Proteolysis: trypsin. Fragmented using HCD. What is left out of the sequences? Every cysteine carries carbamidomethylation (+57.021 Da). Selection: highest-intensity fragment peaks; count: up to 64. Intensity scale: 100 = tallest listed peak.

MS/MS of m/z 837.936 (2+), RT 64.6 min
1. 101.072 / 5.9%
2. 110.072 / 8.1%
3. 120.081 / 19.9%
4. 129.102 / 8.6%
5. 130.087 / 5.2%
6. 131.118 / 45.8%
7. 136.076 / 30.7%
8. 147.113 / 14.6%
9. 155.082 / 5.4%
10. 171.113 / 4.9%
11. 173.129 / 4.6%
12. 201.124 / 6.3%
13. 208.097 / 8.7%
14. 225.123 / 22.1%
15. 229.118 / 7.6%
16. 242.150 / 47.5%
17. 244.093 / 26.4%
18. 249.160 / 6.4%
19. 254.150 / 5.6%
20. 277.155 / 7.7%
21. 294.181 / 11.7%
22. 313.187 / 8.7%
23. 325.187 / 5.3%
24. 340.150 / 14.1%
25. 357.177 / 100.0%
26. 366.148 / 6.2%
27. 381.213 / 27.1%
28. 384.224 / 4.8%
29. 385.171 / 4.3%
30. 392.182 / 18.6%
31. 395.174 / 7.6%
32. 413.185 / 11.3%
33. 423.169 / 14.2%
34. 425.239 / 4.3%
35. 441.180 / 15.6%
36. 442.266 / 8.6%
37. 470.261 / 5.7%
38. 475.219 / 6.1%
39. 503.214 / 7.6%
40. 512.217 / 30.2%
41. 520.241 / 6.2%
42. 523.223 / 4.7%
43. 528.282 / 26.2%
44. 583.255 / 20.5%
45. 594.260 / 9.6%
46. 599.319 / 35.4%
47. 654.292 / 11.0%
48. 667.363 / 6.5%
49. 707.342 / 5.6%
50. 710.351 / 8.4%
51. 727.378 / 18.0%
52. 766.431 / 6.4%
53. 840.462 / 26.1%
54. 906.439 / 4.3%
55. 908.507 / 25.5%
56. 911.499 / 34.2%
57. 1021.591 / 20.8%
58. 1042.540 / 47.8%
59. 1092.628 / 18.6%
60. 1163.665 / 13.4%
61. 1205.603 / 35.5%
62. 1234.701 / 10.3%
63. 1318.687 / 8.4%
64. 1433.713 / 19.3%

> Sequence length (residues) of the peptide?
It contains 14 residues.

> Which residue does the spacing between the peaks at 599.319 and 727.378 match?
A residue mass of 128.059, that of glutamine (Q), matches the observed gap of 128.059.

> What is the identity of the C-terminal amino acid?
K = lysine.

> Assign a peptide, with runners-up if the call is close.
LQDLYMALQAFSFK
How sure: 0.90

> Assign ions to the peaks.
ion	m/z
imm. Q	101.072
imm. F	120.081
y1-H2O	129.102
y1-NH3	130.087
imm. Y	136.076
y1	147.113
internal DL-CO	201.124
b2-NH3	225.123
internal DL	229.118
b2	242.150
internal QD	244.093
y2-NH3	277.155
y2	294.181
internal ALQ	313.187
b3-NH3	340.150
b3	357.177
internal YMA	366.148
y3	381.213
internal ALQA	384.224
internal DLY	392.182
a4	442.266
b4	470.261
internal QDLY	520.241
internal DLYM	523.223
y4	528.282
y5	599.319
y6-NH3	710.351
y6	727.378
y7	840.462
y8	911.499
y9	1042.540
y10	1205.603
y11	1318.687
y12	1433.713

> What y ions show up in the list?
y1, y2, y3, y4, y5, y6, y7, y8, y9, y10, y11 and y12.